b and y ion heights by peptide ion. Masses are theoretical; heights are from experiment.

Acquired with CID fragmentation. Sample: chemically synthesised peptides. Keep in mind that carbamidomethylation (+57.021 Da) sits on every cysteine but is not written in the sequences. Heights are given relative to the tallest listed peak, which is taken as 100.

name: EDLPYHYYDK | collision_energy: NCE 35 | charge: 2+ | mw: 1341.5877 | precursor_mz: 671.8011
|| m/z || intensidade || atribuição ||
|| 549.766 || 100 || y8++ ||
|| 985.441 || 70 || y7 ||
|| 493.224 || 28 || y7++ ||
|| 588.266 || 13 || y4 ||
|| 725.325 || 12 || y5 ||
|| 1196.490 || 9 || b9 ||
|| 245.077 || 9 || b2 ||
|| 888.389 || 9 || y6 ||
|| 607.280 || 7 || y9++ ||
|| 425.203 || 5 || y3 ||
|| 755.336 || 5 || b6 ||
|| 1081.463 || 4 || b8 ||
|| 918.399 || 4 || b7 ||
|| 1098.526 || 3 || y8 ||
|| 358.161 || 3 || b3 ||
|| 541.235 || 3 || b8++ ||
|| 262.140 || 2 || y2 ||
|| 618.277 || 1 || b5 ||
|| 444.698 || 1 || y6++ ||
|| 598.748 || 1 || b9++ ||
|| 455.214 || 1 || b4 ||
|| 363.166 || 1 || y5++ ||
|| 1213.552 || 1 || y9 ||
|| 459.703 || 1 || b7++ ||
//

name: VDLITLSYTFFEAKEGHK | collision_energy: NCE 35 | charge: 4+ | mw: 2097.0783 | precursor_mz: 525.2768
|| m/z || intensidade || atribuição ||
|| 722.349 || 100 || y12++ ||
|| 597.301 || 48 || y10++ ||
|| 546.777 || 45 || y9++ ||
|| 678.833 || 43 || y11++ ||
|| 481.902 || 36 || y12+++ ||
|| 452.891 || 25 || y11+++ ||
|| 829.415 || 24 || y14++ ||
|| 215.103 || 21 || b2 ||
|| 628.668 || 19 || y16+++ ||
|| 655.403 || 18 || b6 ||
|| 590.974 || 17 || y15+++ ||
|| 667.011 || 16 || y17+++ ||
|| 473.243 || 16 || y8++ ||
|| 328.187 || 15 || b3 ||
|| 542.318 || 14 || b5 ||
|| 441.271 || 14 || b4 ||
|| 778.891 || 10 || y13++ ||
|| 470.236 || 10 || y4 ||
|| 519.596 || 9 || y13+++ ||
|| 553.279 || 8 || y14+++ ||
|| 335.188 || 7 || y6++ ||
|| 398.536 || 6 || y10+++ ||
|| 364.854 || 6 || y9+++ ||
|| 651.332 || 6 || b17+++ ||
|| 284.172 || 5 || y2 ||
|| 742.435 || 4 || b7 ||
|| 885.957 || 4 || y15++ ||
|| 341.193 || 4 || y3 ||
|| 399.709 || 3 || y7++ ||
|| 905.498 || 2 || b8 ||
|| 315.831 || 2 || y8+++ ||
|| 223.794 || 2 || y6+++ ||
|| 200.115 || 1 || y5+++ ||
|| 798.410 || 1 || y7 ||
|| 266.808 || 1 || y7+++ ||
|| 157.417 || 1 || y4+++ ||
|| 1006.546 || 1 || b9 ||
|| 171.100 || 1 || y3++ ||
|| 1092.547 || 1 || y9 ||
|| 1300.682 || 1 || b11 ||
|| 945.479 || 1 || y8 ||
|| 879.453 || 1 || b15++ ||
|| 1193.595 || 1 || y10 ||
|| 976.494 || 1 || b17++ ||
|| 1000.012 || 1 || y17++ ||
//

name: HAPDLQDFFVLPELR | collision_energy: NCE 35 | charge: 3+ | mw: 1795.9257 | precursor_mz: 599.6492
|| m/z || intensidade || atribuição ||
|| 642.325 || 100 || b11++ ||
|| 514.298 || 98 || y4 ||
|| 585.783 || 95 || b10++ ||
|| 536.248 || 64 || b9++ ||
|| 627.382 || 44 || y5 ||
|| 726.451 || 34 || y6 ||
|| 777.353 || 16 || b7 ||
|| 873.519 || 16 || y7 ||
|| 1071.489 || 10 || b9 ||
|| 924.421 || 10 || b8 ||
|| 462.714 || 10 || b8++ ||
|| 437.263 || 10 || y7++ ||
|| 1170.558 || 9 || b10 ||
|| 257.653 || 7 || y4++ ||
|| 314.195 || 6 || y5++ ||
|| 306.156 || 5 || b3 ||
|| 389.180 || 4 || b7++ ||
|| 662.326 || 3 || b6 ||
|| 288.203 || 3 || y2 ||
|| 363.729 || 3 || y6++ ||
|| 534.267 || 3 || b5 ||
|| 568.311 || 3 || y9++ ||
|| 510.797 || 2 || y8++ ||
|| 1283.642 || 2 || b11 ||
|| 421.183 || 1 || b4 ||
|| 417.246 || 1 || y3 ||
|| 331.666 || 1 || b6++ ||
|| 690.851 || 1 || b12++ ||
|| 1135.615 || 1 || y9 ||
|| 755.372 || 1 || b13++ ||
|| 632.340 || 1 || y10++ ||
|| 211.095 || 1 || b4++ ||
|| 746.396 || 1 || y12++ ||
|| 1020.588 || 1 || y8 ||
|| 688.882 || 1 || y11++ ||
|| 175.119 || 1 || y1 ||
|| 830.441 || 1 || y14++ ||
|| 209.103 || 1 || b2 ||
|| 209.126 || 1 || y3++ ||
|| 267.637 || 1 || b5++ ||
//

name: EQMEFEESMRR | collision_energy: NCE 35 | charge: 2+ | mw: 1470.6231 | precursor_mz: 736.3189
|| m/z || intensidade || atribuição ||
|| 671.798 || 100 || y10++ ||
|| 477.727 || 38 || y7++ ||
|| 678.335 || 26 || y5 ||
|| 1297.519 || 24 || b10 ||
|| 549.293 || 23 || y4 ||
|| 607.768 || 21 || y9++ ||
|| 954.446 || 8 || y7 ||
|| 258.108 || 7 || b2 ||
|| 389.149 || 6 || b3 ||
|| 542.248 || 5 || y8++ ||
|| 665.260 || 5 || b5 ||
|| 339.671 || 5 || y5++ ||
|| 518.192 || 5 || b4 ||
|| 923.345 || 4 || b7 ||
|| 807.378 || 4 || y6 ||
|| 794.303 || 4 || b6 ||
|| 1083.489 || 3 || y8 ||
|| 1214.529 || 3 || y9 ||
|| 462.261 || 2 || y3 ||
|| 331.220 || 2 || y2 ||
|| 649.263 || 1 || b10++ ||
|| 1010.377 || 1 || b8 ||
|| 404.193 || 1 || y6++ ||
|| 1141.418 || 1 || b9 ||
|| 1342.588 || 1 || y10 ||
//

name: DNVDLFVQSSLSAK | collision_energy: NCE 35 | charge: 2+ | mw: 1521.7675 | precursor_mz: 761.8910
|| m/z || intensidade || atribuição ||
|| 966.525 || 100 || y9 ||
|| 819.457 || 71 || y8 ||
|| 720.389 || 69 || y7 ||
|| 557.257 || 45 || b5 ||
|| 592.330 || 45 || y6 ||
|| 1194.636 || 43 || y11 ||
|| 704.325 || 43 || b6 ||
|| 704.378 || 43 || y13++ ||
|| 803.393 || 37 || b7 ||
|| 505.298 || 21 || y5 ||
|| 1079.609 || 21 || y10 ||
|| 1018.484 || 20 || b9 ||
|| 305.182 || 20 || y3 ||
|| 931.452 || 19 || b8 ||
|| 647.356 || 18 || y12++ ||
|| 1218.600 || 14 || b11 ||
|| 418.266 || 14 || y4 ||
|| 540.308 || 14 || y10++ ||
|| 1105.516 || 14 || b10 ||
|| 444.173 || 11 || b4 ||
|| 597.822 || 11 || y11++ ||
|| 1305.632 || 11 || b12 ||
|| 329.146 || 8 || b3 ||
|| 1376.669 || 6 || b13 ||
|| 230.077 || 5 || b2 ||
|| 1293.705 || 4 || y12 ||
|| 218.150 || 1 || y2 ||
|| 410.232 || 1 || y8++ ||
//

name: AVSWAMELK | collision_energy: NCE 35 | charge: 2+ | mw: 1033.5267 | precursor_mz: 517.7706
|| m/z || intensidade || atribuição ||
|| 864.428 || 100 || y7 ||
|| 432.718 || 32 || y7++ ||
|| 591.317 || 25 || y5 ||
|| 171.113 || 16 || b2 ||
|| 777.396 || 15 || y6 ||
|| 389.202 || 8 || y6++ ||
|| 389.239 || 8 || y3 ||
|| 260.197 || 7 || y2 ||
|| 258.145 || 7 || b3 ||
|| 646.302 || 4 || b6 ||
|| 888.428 || 4 || b8 ||
|| 444.224 || 4 || b4 ||
|| 775.344 || 3 || b7 ||
|| 482.252 || 3 || y8++ ||
|| 147.113 || 1 || y1 ||
|| 963.497 || 1 || y8 ||
|| 520.280 || 1 || y4 ||
|| 296.162 || 1 || y5++ ||
|| 515.261 || 1 || b5 ||
//

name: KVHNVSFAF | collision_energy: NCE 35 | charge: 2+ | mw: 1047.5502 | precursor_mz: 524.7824
|| m/z || intensidade || atribuição ||
|| 442.243 || 100 || b8++ ||
|| 883.478 || 18 || b8 ||
|| 812.441 || 15 || b7 ||
|| 578.341 || 14 || b5 ||
|| 237.123 || 12 || y2 ||
|| 406.724 || 11 || b7++ ||
|| 166.086 || 9 || y1 ||
|| 365.230 || 9 || b3 ||
|| 471.224 || 8 || y4 ||
|| 665.373 || 6 || b6 ||
|| 684.335 || 5 || y6 ||
|| 821.394 || 4 || y7 ||
|| 479.272 || 4 || b4 ||
|| 384.192 || 3 || y3 ||
|| 570.292 || 2 || y5 ||
|| 411.201 || 2 || y7++ ||
|| 920.462 || 1 || y8 ||
|| 228.171 || 1 || b2 ||
|| 289.674 || 1 || b5++ ||
|| 333.190 || 1 || b6++ ||
|| 240.140 || 1 || b4++ ||
//

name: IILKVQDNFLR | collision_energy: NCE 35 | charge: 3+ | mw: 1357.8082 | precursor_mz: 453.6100
|| m/z || intensidade || atribuição ||
|| 566.827 || 100 || y9++ ||
|| 567.423 || 100 || b5 ||
|| 227.175 || 7 || b2 ||
|| 623.369 || 7 || y10++ ||
|| 510.285 || 2 || y8++ ||
|| 549.314 || 2 || y4 ||
|| 435.271 || 1 || y3 ||
|| 891.468 || 1 || y7 ||
|| 664.341 || 1 || y5 ||
|| 288.203 || 1 || y2 ||
|| 340.259 || 1 || b3 ||
|| 405.758 || 1 || b7++ ||
|| 792.400 || 1 || y6 ||
|| 536.313 || 1 || b9++ ||
|| 446.238 || 1 || y7++ ||
|| 175.119 || 1 || y1 ||
|| 462.779 || 1 || b8++ ||
|| 695.481 || 1 || b6 ||
|| 396.704 || 1 || y6++ ||
|| 332.674 || 1 || y5++ ||
|| 810.508 || 1 || b7 ||
|| 348.244 || 1 || b6++ ||
|| 924.551 || 1 || b8 ||
|| 218.139 || 1 || y3++ ||
|| 275.161 || 1 || y4++ ||
|| 468.354 || 1 || b4 ||
|| 1071.620 || 1 || b9 ||
|| 1019.563 || 1 || y8 ||
//